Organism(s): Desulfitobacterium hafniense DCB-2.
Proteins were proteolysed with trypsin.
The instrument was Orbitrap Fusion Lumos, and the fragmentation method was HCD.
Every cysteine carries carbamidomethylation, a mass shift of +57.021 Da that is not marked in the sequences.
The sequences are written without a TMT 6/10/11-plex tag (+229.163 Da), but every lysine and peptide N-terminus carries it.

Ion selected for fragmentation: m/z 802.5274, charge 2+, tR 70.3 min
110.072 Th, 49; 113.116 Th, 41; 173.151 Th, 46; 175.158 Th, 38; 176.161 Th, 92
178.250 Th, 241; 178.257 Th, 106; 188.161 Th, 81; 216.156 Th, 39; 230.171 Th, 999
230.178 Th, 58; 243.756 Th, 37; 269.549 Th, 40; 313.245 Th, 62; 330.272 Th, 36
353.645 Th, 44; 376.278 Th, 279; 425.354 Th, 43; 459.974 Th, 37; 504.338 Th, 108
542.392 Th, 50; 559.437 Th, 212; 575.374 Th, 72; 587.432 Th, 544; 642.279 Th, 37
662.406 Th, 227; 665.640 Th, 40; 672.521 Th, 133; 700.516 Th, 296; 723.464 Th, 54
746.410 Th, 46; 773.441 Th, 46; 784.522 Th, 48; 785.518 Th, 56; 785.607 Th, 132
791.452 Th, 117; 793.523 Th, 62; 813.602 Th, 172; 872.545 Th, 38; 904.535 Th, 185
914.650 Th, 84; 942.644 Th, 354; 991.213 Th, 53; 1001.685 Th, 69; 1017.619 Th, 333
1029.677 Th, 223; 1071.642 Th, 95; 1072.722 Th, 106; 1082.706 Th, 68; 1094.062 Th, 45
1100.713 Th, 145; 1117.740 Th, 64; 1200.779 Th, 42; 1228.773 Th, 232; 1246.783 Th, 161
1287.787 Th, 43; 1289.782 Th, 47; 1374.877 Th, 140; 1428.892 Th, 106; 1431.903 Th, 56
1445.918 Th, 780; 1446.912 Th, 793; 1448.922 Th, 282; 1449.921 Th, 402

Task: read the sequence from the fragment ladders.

The neutral mass calculated from the precursor m/z 802.5274 and charge 2+ is 1603.040 Da.

y ions in order from the C-terminus, measured from water plus a proton (19.018):
y1 376.278: +357.260 = K(+229.16)
y2 504.338: +128.060 = Q
y3 575.374: +71.036 = A
y4 662.406: +87.032 = S
y5 791.452: +129.046 = E
y6 904.535: +113.083 = L/I
y7 1017.619: +113.084 = L/I
MH+ exceeds the last y ion by 586.43, corresponding to K(+229.16) with the terminal +229.16

The b ions, taken from the N-terminus, build up from a proton (1.007):
b1 587.432: +586.425 = K(+229.16) with the terminal +229.16
b2 700.516: +113.084 = L/I
b3 813.602: +113.086 = L/I
b4 942.644: +129.042 = E
b5 1029.677: +87.033 = S
b6 1100.713: +71.036 = A
b7 1228.773: +128.060 = Q
Spacing between the final b ion and MH+ minus water: 357.26 = K(+229.16)

Result: KLLESAQK, 1603.028 Da (calculated). The steps do not tell L from I, so the letters chosen there are not shown by the ladders.

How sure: 99%
Peak identities: {"tag ion": 230.17, "y1": 376.28, "y2": 504.34, "a1": 559.44, "y3": 575.37, "b1": 587.43, "y4": 662.41, "a2": 672.52, "b2": 700.52, "y5-H2O": 773.44, "a3": 785.61, "y5": 791.45, "prec-H2O(2+)": 793.52, "b3": 813.60, "y6": 904.54, "a4": 914.65, "b4": 942.64, "a5": 1001.69, "y7": 1017.62, "b5": 1029.68, "a6": 1072.72, "b6-H2O": 1082.71, "b6": 1100.71, "a7": 1200.78, "b7": 1228.77}